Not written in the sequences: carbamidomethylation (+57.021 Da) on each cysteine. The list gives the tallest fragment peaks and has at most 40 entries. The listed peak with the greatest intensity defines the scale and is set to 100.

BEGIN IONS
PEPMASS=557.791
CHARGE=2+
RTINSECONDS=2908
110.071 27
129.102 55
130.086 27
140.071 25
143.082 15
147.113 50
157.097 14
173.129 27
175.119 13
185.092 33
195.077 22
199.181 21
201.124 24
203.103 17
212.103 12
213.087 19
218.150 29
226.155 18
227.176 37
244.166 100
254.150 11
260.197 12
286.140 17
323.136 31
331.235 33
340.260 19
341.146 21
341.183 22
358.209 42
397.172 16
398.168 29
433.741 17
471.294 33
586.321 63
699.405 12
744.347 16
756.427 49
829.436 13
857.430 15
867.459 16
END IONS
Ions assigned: y1 +K (147.11) | y2 +P (244.17) | y3 +N (358.21) | y4 +I (471.29) | y5 +D (586.32) | y6 +I (699.41) | y7 +G (756.43) | y1-H2O (129.10) | y1-NH3 (130.09) | y2-H2O (226.16) | y3-NH3 (341.18) | y8-NH3 (867.46) | y8-H2O++ (433.74) | b2-H2O (213.09) | b3-H2O (341.15) | b4-H2O (398.17) | a2 (203.10) | int(NP) (212.10) | int(GID) (286.14)
Peptide: ETQGIDINPK
Confidence: 99%
PTMs: none | Intensity explained: 58% | Neutral mass: 1113.567 Da

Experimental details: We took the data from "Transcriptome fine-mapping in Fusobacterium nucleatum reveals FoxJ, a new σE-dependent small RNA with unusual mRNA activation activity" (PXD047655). Material from Fusobacterium nucleatum subsp. nucleatum ATCC 23726 was analysed. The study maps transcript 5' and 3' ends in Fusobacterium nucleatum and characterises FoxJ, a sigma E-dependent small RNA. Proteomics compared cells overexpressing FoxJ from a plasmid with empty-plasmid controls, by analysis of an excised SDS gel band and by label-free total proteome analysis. Sample conditions: strain: ATCC 23726; material: cells; genome: NZ_CP028109.1. Proteins were subjected to digestion with trypsin. MS instrument: Orbitrap Fusion | fragmentation: HCD.